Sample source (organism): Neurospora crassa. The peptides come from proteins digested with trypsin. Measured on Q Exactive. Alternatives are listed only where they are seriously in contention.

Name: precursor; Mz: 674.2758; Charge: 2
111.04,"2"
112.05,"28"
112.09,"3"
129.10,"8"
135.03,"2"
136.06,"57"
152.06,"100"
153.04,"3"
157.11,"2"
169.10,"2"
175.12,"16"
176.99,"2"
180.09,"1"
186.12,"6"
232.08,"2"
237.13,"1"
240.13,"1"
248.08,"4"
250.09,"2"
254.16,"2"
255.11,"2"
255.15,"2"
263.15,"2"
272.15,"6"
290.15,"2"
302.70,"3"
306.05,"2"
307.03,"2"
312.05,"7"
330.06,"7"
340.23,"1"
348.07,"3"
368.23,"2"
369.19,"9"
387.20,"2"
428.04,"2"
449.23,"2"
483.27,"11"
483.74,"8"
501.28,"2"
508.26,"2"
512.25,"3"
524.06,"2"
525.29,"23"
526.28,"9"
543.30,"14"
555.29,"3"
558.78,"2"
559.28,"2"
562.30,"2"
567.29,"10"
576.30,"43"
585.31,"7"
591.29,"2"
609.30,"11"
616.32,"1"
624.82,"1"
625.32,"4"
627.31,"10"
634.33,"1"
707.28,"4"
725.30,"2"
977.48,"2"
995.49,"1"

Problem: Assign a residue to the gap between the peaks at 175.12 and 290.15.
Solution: Peak-to-peak difference 115.03; matches aspartate (D), residue mass 115.03.

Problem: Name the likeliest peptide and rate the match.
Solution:
1. KGS[Phospho]IGS[Phospho]DPRDR, 0.98

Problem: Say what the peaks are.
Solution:
175.12,y(1) +R
290.15,y(2) +D
543.30,y(4) +PR
186.12,b(2) +KG
157.11,y(1)-H2O
525.29,y(4)-H2O
526.28,y(4)-NH3
449.23,y(8)-H3PO4 2+
169.10,b(2)-NH3
255.15,b(3)-H3PO4
368.23,b(4)-H3PO4
707.28,b(7)-H3PO4
112.09,immonium R-NH3